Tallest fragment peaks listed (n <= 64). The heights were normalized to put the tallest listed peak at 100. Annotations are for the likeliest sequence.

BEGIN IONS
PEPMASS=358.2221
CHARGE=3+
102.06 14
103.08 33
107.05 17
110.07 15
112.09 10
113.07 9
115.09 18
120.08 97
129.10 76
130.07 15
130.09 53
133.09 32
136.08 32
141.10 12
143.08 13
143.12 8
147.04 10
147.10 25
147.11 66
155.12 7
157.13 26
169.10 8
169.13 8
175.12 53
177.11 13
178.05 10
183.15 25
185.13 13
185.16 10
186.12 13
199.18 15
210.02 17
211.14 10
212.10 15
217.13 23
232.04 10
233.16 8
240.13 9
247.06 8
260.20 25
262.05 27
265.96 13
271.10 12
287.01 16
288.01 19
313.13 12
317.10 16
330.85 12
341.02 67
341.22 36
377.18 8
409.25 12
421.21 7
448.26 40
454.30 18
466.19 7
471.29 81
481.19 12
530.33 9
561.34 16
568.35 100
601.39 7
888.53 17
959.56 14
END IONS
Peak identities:
147.11  y_1
448.26  y_4
561.34  y_5
409.25  y_7^2+
888.53  y_8
959.56  y_9
185.13  b_2
129.10  y_1-H2O
130.09  y_1-NH3
157.13  a_2
120.08  F immonium
Best match: IAAAK(cam)IPGFK, medium, 75%

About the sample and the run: The peptides result from digestion with trypsin. These are deconvoluted peaks, so an ion of higher charge, the precursor included, can appear at its 1+ m/z.